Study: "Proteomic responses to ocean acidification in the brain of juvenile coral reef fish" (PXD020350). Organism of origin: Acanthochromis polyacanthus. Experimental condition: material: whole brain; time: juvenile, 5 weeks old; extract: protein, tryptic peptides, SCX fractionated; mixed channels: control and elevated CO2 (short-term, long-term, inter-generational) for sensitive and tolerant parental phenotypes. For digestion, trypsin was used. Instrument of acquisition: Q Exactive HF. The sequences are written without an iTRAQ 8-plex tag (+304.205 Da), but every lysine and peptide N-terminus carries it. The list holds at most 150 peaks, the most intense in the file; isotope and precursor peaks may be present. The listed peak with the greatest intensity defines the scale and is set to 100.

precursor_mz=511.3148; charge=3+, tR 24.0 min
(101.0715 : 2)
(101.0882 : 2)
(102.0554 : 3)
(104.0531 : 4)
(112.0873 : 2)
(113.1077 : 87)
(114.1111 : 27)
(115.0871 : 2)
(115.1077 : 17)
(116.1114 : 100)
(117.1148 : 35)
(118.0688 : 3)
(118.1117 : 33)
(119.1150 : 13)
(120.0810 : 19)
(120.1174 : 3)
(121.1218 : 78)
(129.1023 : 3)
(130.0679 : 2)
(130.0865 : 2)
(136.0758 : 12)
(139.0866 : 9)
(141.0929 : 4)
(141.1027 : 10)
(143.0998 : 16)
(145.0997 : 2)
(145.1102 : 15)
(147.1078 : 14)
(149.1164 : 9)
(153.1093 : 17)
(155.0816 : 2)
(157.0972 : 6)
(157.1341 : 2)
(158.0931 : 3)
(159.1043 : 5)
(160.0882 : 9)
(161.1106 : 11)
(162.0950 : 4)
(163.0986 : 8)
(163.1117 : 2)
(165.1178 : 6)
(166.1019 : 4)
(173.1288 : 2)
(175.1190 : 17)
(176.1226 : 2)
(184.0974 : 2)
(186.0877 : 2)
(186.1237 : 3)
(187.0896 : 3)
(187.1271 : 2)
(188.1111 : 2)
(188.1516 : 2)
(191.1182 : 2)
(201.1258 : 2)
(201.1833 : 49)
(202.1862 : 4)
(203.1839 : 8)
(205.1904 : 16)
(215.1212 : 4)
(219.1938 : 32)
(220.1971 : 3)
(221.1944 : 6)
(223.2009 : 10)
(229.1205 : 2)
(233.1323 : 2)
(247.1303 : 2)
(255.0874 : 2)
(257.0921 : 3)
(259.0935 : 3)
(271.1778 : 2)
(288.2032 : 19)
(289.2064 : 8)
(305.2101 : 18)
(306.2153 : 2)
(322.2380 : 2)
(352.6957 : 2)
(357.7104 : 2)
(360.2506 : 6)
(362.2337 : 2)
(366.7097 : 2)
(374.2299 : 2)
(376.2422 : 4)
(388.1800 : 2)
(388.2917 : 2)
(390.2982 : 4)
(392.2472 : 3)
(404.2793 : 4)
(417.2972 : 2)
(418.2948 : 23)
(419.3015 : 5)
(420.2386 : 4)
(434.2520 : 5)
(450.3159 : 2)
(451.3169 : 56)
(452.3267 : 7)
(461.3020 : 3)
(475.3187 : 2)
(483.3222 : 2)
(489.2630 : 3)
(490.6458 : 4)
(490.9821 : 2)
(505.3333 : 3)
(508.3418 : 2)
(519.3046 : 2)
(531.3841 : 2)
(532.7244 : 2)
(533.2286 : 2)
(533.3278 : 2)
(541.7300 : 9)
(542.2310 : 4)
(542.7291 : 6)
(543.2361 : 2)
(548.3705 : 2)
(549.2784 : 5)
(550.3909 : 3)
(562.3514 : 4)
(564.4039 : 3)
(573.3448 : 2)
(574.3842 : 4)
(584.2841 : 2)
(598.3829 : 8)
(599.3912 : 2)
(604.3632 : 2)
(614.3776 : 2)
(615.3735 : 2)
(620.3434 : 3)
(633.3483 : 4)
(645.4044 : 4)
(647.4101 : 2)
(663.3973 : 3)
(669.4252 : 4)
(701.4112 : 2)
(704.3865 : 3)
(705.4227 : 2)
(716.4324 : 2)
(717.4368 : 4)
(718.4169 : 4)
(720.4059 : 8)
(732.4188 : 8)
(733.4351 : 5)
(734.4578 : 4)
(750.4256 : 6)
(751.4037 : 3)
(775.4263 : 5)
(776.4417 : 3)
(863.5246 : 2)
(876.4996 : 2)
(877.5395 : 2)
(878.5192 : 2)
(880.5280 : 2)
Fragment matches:
451.3169 y1 +K
598.3829 y2 +F
669.4252 y3 +A
418.2948 b1 +I
505.3333 b2 +S
562.3514 b3 +G
663.3973 b4 +T
750.4256 b5 +S
863.5246 b6 +I
732.4188 b5-H2O
390.2982 a1
305.2101 whole tag
113.1077 reporter ion
114.1111 reporter ion
115.1077 reporter ion
116.1114 reporter ion
117.1148 reporter ion
118.1117 reporter ion
119.1150 reporter ion
120.1174 reporter ion
121.1218 reporter ion
306.2153 whole tag M+1
419.3015 b1 M+1
599.3912 y2 M+1
First choice: ISGTSIAFK [99%]
Modifications: only the fixed ones | Formula: C56[13C]14H118N16[15N]2O19 | Precursor mass error: -0.3 ppm | Intensity explained: 47% | Bonds covered: 8 of 8 | Neutral mass: 1530.923 Da | Residues whose order the peaks leave open: none